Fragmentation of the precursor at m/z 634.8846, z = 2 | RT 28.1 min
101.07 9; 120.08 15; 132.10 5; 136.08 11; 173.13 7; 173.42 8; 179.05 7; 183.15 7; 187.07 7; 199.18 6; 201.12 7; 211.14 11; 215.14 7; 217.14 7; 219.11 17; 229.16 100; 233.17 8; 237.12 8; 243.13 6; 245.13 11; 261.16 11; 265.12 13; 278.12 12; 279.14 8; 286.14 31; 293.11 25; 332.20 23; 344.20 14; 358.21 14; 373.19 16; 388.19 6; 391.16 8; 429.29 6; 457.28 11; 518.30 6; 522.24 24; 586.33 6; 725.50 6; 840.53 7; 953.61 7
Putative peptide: SDILDLRPVIK (likely, 70%)
Ion assignments: y6 at 725.50, y7 at 840.53, y8 at 953.61

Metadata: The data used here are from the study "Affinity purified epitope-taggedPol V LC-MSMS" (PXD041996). Sample origin: Arabidopsis thaliana. Experimental condition: strain: T87 cell line; material: cultured cells; genotype: stably expressing 3xFLAG-10xHis-NRPE1 and GFP; extract: anti-FLAG affinity purified Pol V complex; medium: JPL3 medium. Enzyme: trypsin. Precursors were fragmented using HCD; instrument: Q Exactive.